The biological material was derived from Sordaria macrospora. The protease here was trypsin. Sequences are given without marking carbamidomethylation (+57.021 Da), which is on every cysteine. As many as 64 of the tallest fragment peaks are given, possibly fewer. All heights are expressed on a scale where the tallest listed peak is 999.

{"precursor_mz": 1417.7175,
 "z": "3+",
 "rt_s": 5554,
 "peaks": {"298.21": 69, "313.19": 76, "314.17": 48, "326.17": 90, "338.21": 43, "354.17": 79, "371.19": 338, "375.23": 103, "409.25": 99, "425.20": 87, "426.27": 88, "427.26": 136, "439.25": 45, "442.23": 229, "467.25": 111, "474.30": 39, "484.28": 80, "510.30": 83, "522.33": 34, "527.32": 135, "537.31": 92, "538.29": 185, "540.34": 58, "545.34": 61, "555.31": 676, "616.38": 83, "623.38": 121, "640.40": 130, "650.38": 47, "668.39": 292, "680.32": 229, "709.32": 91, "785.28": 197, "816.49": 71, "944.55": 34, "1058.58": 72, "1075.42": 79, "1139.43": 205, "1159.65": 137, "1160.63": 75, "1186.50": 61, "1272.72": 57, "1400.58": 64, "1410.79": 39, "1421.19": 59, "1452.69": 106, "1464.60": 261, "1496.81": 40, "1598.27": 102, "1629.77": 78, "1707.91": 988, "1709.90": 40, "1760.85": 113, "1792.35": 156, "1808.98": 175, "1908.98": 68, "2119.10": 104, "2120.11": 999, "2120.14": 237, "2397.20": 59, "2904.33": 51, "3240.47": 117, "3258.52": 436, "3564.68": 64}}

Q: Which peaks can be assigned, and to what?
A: 375.23 is y3 +SLR, 474.30 is y4 +V, 545.34 is y5 +A, 616.38 is y6 +A, 816.49 is y8 +SI, 944.55 is y9 +Q, 1058.58 is y10 +N, 1159.65 is y11 +T, 1272.72 is y12 +I, 1496.81 is y14 +SH, 1707.91 is y17 +PGG, 1808.98 is y18 +T, 2120.14 is y21 +PLT, 1452.69 is y27^2+, 3258.52 is y30 +PEQ, 1629.77 is y30^2+, 1792.35 is y33^2+ +PID, 298.21 is b3 +LAL, 426.27 is b4 +Q, 555.31 is b5 +E, 668.39 is b6 +I, 409.25 is b4-NH3, 537.31 is b5-H2O, 538.29 is b5-NH3, 650.38 is b6-H2O, 527.32 is a5, 640.40 is a6, 313.19 is int ALQ, 326.17 is int PID, 371.19 is int LQE, 439.25 is int IPID, 442.23 is int ALQE, 484.28 is int LQEI, 680.32 is int PIDPEQ, 785.28 is int PM[Oxidation]FDYD

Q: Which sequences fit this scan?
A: LALQEIPIDPEQPM[Oxidation]FDYDPLTTPGGSHITNQSIAAVSLR - 0.99

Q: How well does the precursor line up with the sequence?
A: By calculation the m/z is 1417.7141, which means an error of +2.4 ppm.

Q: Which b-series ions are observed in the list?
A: b3, b4, b5 and b6.